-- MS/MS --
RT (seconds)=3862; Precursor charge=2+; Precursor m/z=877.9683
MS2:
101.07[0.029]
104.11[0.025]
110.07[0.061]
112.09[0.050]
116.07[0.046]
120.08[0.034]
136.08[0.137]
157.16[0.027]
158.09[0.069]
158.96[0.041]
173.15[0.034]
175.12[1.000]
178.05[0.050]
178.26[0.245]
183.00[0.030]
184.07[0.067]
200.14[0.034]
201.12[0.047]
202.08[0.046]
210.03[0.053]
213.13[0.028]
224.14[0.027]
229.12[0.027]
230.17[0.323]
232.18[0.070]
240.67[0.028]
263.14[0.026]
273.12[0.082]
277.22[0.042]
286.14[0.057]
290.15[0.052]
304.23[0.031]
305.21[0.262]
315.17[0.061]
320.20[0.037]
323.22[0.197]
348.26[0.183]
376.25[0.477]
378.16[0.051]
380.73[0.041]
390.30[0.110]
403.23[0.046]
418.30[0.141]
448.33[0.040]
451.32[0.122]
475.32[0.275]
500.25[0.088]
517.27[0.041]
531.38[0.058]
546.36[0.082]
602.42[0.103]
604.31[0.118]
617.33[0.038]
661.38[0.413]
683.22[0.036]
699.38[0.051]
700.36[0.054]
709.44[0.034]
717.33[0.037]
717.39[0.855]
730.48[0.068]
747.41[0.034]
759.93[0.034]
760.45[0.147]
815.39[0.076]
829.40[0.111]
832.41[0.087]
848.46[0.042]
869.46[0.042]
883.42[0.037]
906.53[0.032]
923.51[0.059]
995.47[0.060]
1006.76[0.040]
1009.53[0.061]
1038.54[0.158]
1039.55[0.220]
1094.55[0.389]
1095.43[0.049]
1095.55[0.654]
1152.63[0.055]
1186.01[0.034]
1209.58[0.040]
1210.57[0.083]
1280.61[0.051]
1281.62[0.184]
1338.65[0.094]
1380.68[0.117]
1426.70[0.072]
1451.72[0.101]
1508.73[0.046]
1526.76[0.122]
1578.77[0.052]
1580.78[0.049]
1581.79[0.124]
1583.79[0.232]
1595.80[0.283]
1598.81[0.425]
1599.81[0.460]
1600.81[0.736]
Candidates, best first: {"(tmtpro)-AVADVYDISNIDR": "near certain, 99%"}
Molecular formula: C70[13C]7H124N18[15N]2O26
Precursor mass error: +2.8 ppm
Matched intensity: 45%
Protein's organism: Mus musculus
Observed mass: 1753.922 Da
Cleavage: one end was not made by the enzyme
Marked peaks: 112.09 -> immonium R-NH3, 136.08 -> immonium Y, 158.09 -> y1-NH3, 175.12 -> y1, 184.07 -> SN-H2O internal, 201.12 -> IS internal, 202.08 -> SN internal, 229.12 -> DI internal, 263.14 -> VY internal, 273.12 -> y2-NH3, 286.14 -> VAD internal, 290.15 -> y2, 305.21 -> cleaved tag, 315.17 -> ISN internal, 348.26 -> a1, 376.25 -> b1, 378.16 -> DVY internal, 403.23 -> y3, 475.32 -> b2, 500.25 -> y4-NH3, 517.27 -> y4, 546.36 -> b3, 604.31 -> y5, 661.38 -> b4, 699.38 -> y6-H2O, 700.36 -> y6-NH3, 717.39 -> y6, 760.45 -> b5, 815.39 -> y7-NH3, 832.41 -> y7, 923.51 -> b6, 995.47 -> y8, 1038.54 -> b7, 1094.55 -> y9, 1209.58 -> y10, 1280.61 -> y11

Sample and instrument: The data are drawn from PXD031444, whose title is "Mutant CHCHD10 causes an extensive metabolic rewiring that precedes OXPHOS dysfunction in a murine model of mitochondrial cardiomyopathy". Taxonomy: Mus musculus. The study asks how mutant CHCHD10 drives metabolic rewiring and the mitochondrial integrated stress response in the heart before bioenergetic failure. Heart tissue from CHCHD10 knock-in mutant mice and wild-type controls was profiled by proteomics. Conditions of this sample: material: heart. Proteolytic enzyme: trypsin. Acquired on Orbitrap Fusion Lumos with HCD.